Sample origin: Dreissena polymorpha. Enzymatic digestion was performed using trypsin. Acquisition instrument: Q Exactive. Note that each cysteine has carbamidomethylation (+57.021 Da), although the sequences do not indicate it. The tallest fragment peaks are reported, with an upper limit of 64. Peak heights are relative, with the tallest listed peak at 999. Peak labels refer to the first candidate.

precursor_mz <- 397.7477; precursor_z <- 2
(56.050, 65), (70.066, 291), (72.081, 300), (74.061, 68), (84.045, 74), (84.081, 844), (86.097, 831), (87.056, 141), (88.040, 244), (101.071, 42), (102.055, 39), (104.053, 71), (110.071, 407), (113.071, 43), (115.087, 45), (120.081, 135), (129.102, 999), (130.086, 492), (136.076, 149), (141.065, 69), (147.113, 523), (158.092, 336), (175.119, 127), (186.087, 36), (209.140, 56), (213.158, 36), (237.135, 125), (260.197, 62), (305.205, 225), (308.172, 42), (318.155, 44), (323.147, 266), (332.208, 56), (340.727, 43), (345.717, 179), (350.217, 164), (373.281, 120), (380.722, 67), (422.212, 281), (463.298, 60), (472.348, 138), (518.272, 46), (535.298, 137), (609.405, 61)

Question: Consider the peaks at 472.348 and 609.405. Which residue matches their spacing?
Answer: It works out to 137.057, which fits histidine (H) (residue mass 137.059).

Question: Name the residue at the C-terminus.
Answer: K = lysine.

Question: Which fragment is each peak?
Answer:
y_1 +K 147.113
y_2 +I 260.197
y_3 +L 373.281
y_4 +V 472.348
y_5 +H 609.405
y_5²⁺ 305.205
y_6²⁺ +A 340.727
b_2 +NA 186.087
b_3 +H 323.147
b_4 +V 422.212
b_5 +L 535.298
y_1-H2O 129.102
y_1-NH3 130.086
b_5-NH3 518.272
a_1 87.056
a_2 158.092
int(HV-CO) 209.140
int(VL) 213.158
int(HV) 237.135
int(AHV) 308.172
int(HVL) 350.217
imm. V 72.081
imm. K-NH3 84.081
imm. L/I 86.097
imm. H 110.071

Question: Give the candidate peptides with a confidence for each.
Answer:
1. NAHVLIK | 99%